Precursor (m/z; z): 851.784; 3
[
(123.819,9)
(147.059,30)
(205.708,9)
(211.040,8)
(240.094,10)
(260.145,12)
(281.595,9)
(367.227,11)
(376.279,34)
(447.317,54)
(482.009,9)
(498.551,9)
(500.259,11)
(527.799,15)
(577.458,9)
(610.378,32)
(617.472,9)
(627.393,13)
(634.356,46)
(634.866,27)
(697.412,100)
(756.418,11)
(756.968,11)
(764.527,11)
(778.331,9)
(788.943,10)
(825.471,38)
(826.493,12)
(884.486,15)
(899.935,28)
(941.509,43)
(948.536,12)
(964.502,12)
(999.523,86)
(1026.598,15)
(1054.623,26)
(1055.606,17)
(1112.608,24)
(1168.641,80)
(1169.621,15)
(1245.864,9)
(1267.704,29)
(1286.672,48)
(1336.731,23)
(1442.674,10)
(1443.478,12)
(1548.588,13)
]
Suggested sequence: [TMT6plex]-HFIEQGINVC[Propionamide]LC[Propionamide]QSYAK[TMT6plex]
ID confidence: 0.99
Lower-ranked matches: none
Elemental formula: C108[13C]8H183N27[15N]2O31S2
Explained intensity: 64%
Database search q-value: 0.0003
Measured neutral mass: 2552.330 Da
Order taken from the database: F2-I3
What each peak is: 367.227 [b1], 376.279 [y1], 447.317 [y2], 500.259 [y6²⁺], 527.799 [b7²⁺], 610.378 [y3], 627.393 [b3], 634.356 [b9²⁺], 697.412 [y4], 756.418 [b4], 825.471 [y5], 884.486 [b5], 941.509 [b6], 999.523 [y6], 1112.608 [y7], 1168.641 [b8], 1267.704 [b9], 1286.672 [y8]

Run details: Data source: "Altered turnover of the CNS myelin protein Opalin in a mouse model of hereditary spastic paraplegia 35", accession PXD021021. Sample source (organism): Mus musculus. Recorded for this sample: material: brain myelin; mixed conditions: wild type and FA2H knockout at 6, 13 and 17 months. The peptides come from proteins digested with trypsin. Instrument of acquisition: LTQ Orbitrap Velos. Fragments with a clear isotope pattern were recalculated as singly charged ions.